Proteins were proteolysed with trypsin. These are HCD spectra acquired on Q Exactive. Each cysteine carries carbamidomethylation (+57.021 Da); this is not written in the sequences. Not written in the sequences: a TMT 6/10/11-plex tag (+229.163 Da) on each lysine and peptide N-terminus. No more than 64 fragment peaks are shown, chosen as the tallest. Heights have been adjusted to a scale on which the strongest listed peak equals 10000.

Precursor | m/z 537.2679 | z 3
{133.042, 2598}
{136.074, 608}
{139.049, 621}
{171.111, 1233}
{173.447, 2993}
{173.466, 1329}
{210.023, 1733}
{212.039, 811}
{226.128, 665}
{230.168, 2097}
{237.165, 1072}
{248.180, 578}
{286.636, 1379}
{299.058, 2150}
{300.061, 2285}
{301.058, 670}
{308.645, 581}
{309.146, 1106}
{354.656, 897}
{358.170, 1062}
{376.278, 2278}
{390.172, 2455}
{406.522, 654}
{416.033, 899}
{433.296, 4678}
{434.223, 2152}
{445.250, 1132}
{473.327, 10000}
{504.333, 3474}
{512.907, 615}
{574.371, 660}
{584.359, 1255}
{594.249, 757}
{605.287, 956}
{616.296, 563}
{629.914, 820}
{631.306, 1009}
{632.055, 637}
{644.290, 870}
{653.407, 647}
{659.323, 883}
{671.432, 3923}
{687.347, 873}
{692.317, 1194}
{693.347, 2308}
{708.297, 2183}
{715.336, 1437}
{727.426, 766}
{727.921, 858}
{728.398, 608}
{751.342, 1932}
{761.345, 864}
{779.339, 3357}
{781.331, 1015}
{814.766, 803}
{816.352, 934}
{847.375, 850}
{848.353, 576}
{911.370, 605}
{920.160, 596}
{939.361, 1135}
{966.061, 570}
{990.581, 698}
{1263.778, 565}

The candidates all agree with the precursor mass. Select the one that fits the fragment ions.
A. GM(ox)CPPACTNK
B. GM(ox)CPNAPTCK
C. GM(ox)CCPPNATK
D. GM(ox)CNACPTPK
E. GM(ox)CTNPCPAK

D fits best. Matched b and y ions per candidate: 3 for A, 3 for B, 3 for C, 10 for D and 3 for E.

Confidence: almost certain
Annotation: 473.327 y2, 671.432 y4, 779.339 b5, 133.042 imm C(cam), 376.278 y1, 708.297 b4, 434.223 b2, 230.168 whole tag, 751.342 a5, 715.336 b5-CH4SO, 939.361 b6, 237.165 y2^2+, 594.249 b3, 574.371 y3, 653.407 y4-H2O, 911.370 a6